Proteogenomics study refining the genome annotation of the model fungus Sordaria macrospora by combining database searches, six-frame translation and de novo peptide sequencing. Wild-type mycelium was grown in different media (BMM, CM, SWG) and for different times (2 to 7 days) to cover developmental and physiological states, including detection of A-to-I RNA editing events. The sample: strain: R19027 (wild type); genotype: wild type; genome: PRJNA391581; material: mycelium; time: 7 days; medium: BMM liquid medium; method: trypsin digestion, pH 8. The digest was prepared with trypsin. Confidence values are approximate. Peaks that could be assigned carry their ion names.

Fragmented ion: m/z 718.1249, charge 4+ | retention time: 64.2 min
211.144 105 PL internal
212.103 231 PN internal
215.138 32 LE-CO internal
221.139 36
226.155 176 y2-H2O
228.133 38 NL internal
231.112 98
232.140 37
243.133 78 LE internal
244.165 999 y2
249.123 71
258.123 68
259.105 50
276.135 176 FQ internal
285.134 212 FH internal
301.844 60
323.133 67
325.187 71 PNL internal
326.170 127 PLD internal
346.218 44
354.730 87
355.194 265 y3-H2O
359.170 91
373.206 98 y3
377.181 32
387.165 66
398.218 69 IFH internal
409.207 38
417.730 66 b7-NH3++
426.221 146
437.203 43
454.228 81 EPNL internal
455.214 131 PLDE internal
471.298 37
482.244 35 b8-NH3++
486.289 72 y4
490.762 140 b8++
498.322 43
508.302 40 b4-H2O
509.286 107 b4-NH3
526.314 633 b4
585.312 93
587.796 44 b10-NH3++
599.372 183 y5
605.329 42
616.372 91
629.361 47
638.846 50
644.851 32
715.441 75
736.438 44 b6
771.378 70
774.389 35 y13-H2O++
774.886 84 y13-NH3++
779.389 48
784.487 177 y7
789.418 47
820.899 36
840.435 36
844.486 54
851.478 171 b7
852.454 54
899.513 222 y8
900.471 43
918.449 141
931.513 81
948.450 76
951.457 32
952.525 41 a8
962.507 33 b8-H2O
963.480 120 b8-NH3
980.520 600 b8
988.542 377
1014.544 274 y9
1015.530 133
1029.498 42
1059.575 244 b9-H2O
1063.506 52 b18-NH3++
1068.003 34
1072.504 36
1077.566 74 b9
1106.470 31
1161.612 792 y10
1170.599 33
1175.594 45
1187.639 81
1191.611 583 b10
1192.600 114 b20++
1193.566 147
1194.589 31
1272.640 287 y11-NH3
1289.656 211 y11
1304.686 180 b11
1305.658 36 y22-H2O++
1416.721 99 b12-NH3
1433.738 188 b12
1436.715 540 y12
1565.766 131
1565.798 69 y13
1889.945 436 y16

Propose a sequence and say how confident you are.
KIFHPLDEPNLEFQFDDGKLIEPK 0.99

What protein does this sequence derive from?
DNA topoisomerase 2 (SMACR_01010, A0A8S8ZW60), residues 915 to 938.

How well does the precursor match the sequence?
Error +0.2 ppm vs. calculated m/z 718.1247.

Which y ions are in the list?
y2, y3, y4, y5, y7, y8, y9, y10, y11, y12, y13 and y16.